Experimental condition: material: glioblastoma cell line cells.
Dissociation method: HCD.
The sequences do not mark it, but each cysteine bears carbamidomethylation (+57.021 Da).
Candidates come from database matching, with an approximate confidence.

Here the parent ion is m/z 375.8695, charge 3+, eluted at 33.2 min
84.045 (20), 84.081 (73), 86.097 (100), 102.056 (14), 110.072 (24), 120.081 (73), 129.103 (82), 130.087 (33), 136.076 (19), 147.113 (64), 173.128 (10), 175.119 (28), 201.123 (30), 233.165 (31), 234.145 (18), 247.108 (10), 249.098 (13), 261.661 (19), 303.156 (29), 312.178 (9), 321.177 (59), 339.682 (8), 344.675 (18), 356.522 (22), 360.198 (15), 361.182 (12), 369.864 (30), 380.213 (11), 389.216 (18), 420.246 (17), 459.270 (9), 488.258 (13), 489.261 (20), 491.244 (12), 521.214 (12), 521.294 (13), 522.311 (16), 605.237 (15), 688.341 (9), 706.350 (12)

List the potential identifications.
* [-17.0265]-QHKLDTVSSK (prob. 99%)

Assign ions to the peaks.
84.05 a1; 84.08 immonium K-17; 86.10 immonium L/I; 110.07 immonium H; 129.10 y1-18; 130.09 y1-17; 147.11 y1; 173.13 int TV-28; 201.12 int TV; 234.15 y2; 249.10 b2; 303.16 b5^2; 321.18 y3; 344.68 b6-18^2; 369.86 prec-18^3; 420.25 y4; 521.29 y5; 688.34 b6-18; 706.35 b6